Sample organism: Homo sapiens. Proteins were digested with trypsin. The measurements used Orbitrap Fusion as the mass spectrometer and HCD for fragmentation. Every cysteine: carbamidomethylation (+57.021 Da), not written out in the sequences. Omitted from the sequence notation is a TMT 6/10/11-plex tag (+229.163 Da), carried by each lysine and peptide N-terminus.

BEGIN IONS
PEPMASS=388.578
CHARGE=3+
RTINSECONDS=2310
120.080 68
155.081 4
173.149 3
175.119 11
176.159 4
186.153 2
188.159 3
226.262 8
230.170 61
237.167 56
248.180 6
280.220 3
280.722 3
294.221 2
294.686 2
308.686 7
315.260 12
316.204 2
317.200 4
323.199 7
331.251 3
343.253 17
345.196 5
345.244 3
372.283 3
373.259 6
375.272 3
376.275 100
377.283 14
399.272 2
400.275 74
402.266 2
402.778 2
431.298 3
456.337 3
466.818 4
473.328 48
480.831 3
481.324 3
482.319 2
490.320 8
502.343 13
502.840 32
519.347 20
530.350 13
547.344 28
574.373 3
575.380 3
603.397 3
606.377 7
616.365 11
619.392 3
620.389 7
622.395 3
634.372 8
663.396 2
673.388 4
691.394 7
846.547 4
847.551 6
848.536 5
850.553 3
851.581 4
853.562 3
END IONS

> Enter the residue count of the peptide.
7 amino acid residues.

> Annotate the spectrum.
y1	376.275
b2	400.275
imm(F)	120.080
whole tag	230.170
y2²⁺	237.167
y2	473.328
b3	547.344
a3	519.347
b1	343.253
y3	530.350
a1	315.260
b4-H2O	616.365
b4	634.372
b5	691.394
a4	606.377
GP internal	155.081
b5-H2O	673.388
a2	372.283

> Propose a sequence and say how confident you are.
IGFSGPK
How sure: near certain

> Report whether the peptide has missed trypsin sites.
No missed cleavages.